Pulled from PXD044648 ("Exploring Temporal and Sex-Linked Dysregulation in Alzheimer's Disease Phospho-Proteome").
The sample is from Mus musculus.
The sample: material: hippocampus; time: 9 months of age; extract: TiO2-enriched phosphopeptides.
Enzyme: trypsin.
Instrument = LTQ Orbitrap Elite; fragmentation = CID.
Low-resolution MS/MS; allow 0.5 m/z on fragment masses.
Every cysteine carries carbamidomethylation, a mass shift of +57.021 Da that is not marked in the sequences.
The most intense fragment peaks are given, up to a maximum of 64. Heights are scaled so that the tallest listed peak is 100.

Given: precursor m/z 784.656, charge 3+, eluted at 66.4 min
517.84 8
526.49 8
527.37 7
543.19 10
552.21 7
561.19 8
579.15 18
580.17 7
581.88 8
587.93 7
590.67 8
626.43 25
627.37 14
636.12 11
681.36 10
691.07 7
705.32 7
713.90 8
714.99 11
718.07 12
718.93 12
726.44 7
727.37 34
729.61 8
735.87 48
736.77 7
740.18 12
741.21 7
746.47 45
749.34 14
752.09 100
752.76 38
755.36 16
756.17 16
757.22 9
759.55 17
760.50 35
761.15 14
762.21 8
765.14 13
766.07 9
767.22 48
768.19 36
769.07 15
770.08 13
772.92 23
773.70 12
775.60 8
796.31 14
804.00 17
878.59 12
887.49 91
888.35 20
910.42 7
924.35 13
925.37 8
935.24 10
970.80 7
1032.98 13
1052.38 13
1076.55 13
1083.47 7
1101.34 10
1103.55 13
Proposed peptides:
#1 SLSSGFS[+79.9663]PEEAQQQDEEFEK (fairly confident)
Intensity explained: 43%; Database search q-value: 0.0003; Neutral mass: 2350.946 Da
Peak annotations: 552.21 is y_4, 681.36 is y_5 +E, 796.31 is y_6 +D, 924.35 is y_7 +Q, 1052.38 is y_8 +Q, 626.43 is y_10^2 +AQ, 691.07 is y_11^2 +E, 755.36 is y_12^2 +E, 804.00 is y_13^2 +P, 887.49 is y_14^2 +S[+79.9663], 1032.98 is y_17^2 +SGF, 1076.55 is y_18^2 +S, 579.15 is b_6, 1101.34 is b_10, 714.99 is b_13^2 +AQQ, 1103.55 is b_19^2, 561.19 is b_6-H2O, 1083.47 is b_10-H2O, 746.47 is b_7 or y_12-H2O^2, 752.09 is parent-H3PO4^3, 580.17 is b_6 isotope, 925.37 is y_7 isotope